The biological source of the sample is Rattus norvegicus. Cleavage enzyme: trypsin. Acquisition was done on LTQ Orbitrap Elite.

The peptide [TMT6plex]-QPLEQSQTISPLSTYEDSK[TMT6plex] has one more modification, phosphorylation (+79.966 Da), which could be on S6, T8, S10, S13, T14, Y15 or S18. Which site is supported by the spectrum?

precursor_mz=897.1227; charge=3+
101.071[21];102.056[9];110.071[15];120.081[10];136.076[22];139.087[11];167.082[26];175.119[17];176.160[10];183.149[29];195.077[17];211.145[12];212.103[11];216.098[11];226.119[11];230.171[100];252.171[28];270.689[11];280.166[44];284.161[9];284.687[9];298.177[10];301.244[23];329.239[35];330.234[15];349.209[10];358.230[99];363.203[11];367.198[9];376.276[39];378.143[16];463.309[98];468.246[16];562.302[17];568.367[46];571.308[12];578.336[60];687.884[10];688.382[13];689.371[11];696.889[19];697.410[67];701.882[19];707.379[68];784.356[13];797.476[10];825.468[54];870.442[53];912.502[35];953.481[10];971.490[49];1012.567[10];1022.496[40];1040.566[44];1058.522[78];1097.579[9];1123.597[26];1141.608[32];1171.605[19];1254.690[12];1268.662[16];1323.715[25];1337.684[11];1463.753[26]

Checked against b8 at 1141.608 and b9 at 1254.690: S10 fits, no fit for T8. Judged by y7 at 1058.522, y8 at 1171.605 and y9 at 1268.662, the fit is to S10 and not to S13. Putting the modification on S10 matches b6 at 912.502, b7 at 1040.566 and b8 at 1141.608; putting it on S6 does not. The answer is S10, corresponding to [TMT6plex]-QPLEQSQTIS[Phospho]PLSTYEDSK[TMT6plex].

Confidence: 0.99
Fragment ions: 101.07 = immonium Q, 102.06 = immonium E, 136.08 = immonium Y, 183.15 = PL-CO internal, 211.15 = PL internal, 216.10 = QS internal, 230.17 = tag ion, 280.17 = PLS-H2O internal, 298.18 = PLS internal, 330.23 = a1, 358.23 = b1, 376.28 = y1, 378.14 = IS[Phospho]P internal, 463.31 = y2, 468.25 = PLEQ internal, 568.37 = b3, 578.34 = y3, 689.37 = y4-H2O, 697.41 = b4, 707.38 = y4, 797.48 = a5, 825.47 = b5, 870.44 = y5, 912.50 = b6, 953.48 = y6-H2O, 971.49 = y6, 1012.57 = a7, 1040.57 = b7, 1058.52 = y7, 1123.60 = b8-H2O, 1141.61 = b8, 1171.61 = y8, 1254.69 = b9, 1268.66 = y9, 1323.72 = b10-H3PO4, 1337.68 = y10-H3PO4